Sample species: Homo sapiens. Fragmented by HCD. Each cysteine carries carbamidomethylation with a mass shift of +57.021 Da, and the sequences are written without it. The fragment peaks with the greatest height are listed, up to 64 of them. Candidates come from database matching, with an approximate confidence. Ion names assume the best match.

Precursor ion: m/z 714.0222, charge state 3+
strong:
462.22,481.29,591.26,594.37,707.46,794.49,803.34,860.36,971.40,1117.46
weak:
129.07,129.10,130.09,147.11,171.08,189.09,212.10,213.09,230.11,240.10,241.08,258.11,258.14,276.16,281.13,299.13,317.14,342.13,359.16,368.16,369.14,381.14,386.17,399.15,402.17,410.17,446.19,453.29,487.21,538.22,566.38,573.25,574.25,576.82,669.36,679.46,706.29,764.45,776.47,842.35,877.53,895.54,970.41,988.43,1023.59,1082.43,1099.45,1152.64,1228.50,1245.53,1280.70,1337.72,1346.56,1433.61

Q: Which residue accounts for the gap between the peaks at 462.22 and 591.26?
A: Observed difference: 129.04. Matching residue: glutamate (E). Residue mass: 129.04.

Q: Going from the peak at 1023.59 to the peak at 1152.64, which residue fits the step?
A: The spacing comes out at 129.05. That corresponds to glutamate (E), residue mass 129.04.

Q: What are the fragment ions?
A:
- y1-H2O, 129.10
- y1-NH3, 130.09
- y1, 147.11
- internal ST-H2O, 171.08
- internal ST, 189.09
- internal GPG, 212.10
- internal PD, 213.09
- internal TQ, 230.11
- internal QE-H2O, 240.10
- internal QE, 258.11
- y2-H2O, 258.14
- y2, 276.16
- internal STQ-H2O, 299.13
- internal STQ, 317.14
- internal PDE, 342.13
- internal TQE, 359.16
- internal QEQ-H2O, 368.16
- internal QEQ, 386.17
- internal GPDE, 399.15
- y7++, 402.17
- internal STQE, 446.19
- a5, 453.29
- y4, 462.22
- b5, 481.29
- internal TQEQ, 487.21
- a6, 566.38
- y5-H2O, 573.25
- b11++, 576.82
- y5, 591.26
- b6, 594.37
- b13++, 669.36
- a7, 679.46
- y6, 706.29
- b7, 707.46
- b8-H2O, 776.47
- b8, 794.49
- y7, 803.34
- y8-H2O, 842.35
- y8, 860.36
- b9-H2O, 877.53
- b9, 895.54
- y9-H2O, 970.41
- y9-NH3, 971.40
- y9, 988.43
- b10, 1023.59
- y10-H2O, 1099.45
- y10, 1117.46
- b11, 1152.64
- y11-NH3, 1228.50
- y11, 1245.53
- b12, 1280.70
- b13, 1337.72
- y12, 1346.56
- y13, 1433.61

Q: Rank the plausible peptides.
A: RGPGLIISTQEQGPDEGEEK
Confidence in the match: 99%

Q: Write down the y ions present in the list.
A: y1, y2, y4, y5, y6, y7, y8, y9, y10, y11, y12 and y13.